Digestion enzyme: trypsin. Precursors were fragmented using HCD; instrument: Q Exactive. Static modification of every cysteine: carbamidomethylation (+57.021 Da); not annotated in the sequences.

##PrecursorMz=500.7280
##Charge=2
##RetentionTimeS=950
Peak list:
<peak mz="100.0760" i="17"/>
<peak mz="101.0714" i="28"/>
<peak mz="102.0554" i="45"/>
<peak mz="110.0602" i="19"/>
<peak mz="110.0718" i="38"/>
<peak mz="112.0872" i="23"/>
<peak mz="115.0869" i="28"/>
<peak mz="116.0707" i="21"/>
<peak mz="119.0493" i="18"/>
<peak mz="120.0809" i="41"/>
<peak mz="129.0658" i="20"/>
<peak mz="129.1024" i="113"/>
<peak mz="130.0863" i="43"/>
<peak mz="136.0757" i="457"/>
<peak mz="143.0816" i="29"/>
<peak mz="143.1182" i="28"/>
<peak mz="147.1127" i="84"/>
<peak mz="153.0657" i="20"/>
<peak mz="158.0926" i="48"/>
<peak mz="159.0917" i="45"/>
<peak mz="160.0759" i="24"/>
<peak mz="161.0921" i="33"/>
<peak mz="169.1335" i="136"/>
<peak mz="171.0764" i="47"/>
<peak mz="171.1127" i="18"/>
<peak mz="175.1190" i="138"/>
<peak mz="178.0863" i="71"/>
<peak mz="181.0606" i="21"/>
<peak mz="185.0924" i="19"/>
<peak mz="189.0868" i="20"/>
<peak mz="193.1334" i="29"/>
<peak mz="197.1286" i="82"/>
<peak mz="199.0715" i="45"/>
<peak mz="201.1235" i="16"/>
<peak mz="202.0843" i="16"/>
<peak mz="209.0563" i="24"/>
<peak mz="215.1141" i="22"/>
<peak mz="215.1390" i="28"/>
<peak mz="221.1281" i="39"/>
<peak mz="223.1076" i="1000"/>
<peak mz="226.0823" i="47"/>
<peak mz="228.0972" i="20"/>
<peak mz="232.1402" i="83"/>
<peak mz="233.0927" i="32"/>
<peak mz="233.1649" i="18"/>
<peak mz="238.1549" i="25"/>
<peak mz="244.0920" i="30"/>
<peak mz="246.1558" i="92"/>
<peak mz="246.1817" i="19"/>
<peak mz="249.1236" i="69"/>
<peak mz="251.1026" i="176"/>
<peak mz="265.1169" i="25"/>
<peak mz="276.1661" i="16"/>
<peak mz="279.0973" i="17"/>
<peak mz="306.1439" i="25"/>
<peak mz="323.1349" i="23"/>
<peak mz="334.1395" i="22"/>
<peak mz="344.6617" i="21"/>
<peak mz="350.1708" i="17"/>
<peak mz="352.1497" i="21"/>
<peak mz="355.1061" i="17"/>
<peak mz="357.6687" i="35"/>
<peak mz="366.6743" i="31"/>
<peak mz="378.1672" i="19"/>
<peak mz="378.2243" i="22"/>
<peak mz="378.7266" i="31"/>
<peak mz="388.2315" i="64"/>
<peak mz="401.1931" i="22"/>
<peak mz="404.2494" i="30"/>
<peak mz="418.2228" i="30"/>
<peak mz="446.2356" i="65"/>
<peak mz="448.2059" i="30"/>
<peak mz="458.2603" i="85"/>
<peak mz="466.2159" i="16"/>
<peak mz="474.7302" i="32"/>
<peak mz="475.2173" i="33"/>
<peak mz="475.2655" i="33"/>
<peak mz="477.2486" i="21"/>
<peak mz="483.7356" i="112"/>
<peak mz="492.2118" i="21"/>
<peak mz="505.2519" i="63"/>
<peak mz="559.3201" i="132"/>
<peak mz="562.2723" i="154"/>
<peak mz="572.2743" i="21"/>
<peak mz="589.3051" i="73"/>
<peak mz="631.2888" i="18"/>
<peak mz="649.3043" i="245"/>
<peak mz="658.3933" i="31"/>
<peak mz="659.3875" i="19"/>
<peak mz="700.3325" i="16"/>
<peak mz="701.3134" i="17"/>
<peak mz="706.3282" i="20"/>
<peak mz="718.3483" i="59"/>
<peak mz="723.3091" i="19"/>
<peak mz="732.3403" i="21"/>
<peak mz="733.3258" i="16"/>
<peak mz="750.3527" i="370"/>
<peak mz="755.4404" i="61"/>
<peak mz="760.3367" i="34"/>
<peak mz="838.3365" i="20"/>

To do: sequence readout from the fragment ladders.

The precursor, m/z 500.7280 with charge state 2+, has neutral mass 999.441 Da.

y series, reading in from the C-terminus, initial value water plus a proton (19.018):
y1 175.1190: +156.1012 = R
y2 232.1402: +57.0212 = G
y3 418.2228: +186.0826 = W
y4 505.2519: +87.0291 = S
y5 562.2723: +57.0204 = G
y6 649.3043: +87.0320 = S
y7 750.3527: +101.0484 = T
MH+ - last y ion: 250.10 = a mass that would fit S + Y

The b ions, taken from the N-terminus, build up from a proton (1.007):
b2 251.1026: +250.0953 = a mass that would fit S + Y
b3 352.1497: +101.0471 = T

That gives <250.0953>TSGSWGR; these steps do not settle the rest.

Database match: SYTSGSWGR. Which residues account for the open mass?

- SY: calculated 250.095, observed 250.0953
Whole peptide: calculated 999.441 Da, measured 999.441.

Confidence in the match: confident
Assigned peaks:
ion	m/z
immonium R-NH3	112.09
immonium Y	136.08
y1-NH3+	158.09
immonium W	159.09
int TS-CO	161.09
int TS-H2O	171.08
y1+	175.12
int TS	189.09
y2-NH3+	215.11
a2+	223.11
y2+	232.14
b2-H2O+	233.09
b2+	251.10
int YT	265.12
b3-H2O+	334.14
b3+	352.15
y7-H2O++	366.67
y3-NH3+	401.19
y3+	418.22
y8-H2O++	448.21
precursor-NH3++	492.21
y4+	505.25
y5+	562.27
y6-H2O+	631.29
y6+	649.30
y7-H2O+	732.34
y7-NH3+	733.33
y7+	750.35